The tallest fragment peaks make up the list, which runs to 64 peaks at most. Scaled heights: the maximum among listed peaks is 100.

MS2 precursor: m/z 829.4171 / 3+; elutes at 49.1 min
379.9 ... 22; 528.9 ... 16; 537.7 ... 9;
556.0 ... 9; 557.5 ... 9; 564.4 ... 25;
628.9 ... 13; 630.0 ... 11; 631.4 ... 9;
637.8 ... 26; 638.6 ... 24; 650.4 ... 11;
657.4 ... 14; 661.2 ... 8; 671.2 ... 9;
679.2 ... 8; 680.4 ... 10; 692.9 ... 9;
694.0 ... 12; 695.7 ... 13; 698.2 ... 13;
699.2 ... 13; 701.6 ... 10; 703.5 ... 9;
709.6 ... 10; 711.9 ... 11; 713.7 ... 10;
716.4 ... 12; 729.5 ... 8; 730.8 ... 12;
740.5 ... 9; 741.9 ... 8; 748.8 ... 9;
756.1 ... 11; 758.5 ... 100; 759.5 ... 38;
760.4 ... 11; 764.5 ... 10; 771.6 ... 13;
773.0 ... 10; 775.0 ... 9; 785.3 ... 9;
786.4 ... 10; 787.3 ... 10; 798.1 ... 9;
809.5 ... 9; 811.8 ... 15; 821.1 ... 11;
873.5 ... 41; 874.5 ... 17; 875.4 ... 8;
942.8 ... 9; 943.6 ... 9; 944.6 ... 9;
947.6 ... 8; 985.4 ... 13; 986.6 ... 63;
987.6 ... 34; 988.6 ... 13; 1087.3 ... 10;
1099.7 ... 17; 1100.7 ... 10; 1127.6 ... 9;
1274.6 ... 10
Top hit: ISNPDMQAQAAM(+15.99)LIIDPSTGQIR
Certainty: fairly high
Mods: oxidation on M12 | Elemental formula: C104H176N30O36S2 | Precursor mass error: -0.4 ppm | Backbone bonds with an ion: 8 of 22
Peak assignments: y7 (758.5) | y7(2+) (379.9) | y8 (873.5) | y9 (986.6) | y10 (1099.7) | y12(2+) (680.4) | b7 (786.4) | b9 (985.4) | b11 (1127.6) | b11(2+) (564.4) | b12 (1274.6) | b12(2+) (637.8) | y7+i (759.5) | y8+i (874.5) | y9+i (987.6) | y10+i (1100.7)

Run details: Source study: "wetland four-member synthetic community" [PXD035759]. Enzyme used for proteolysis: trypsin. The instrument in this experiment was LTQ Orbitrap Elite; ions were fragmented by HCD. Expect fragment mass errors of up to 0.5 m/z.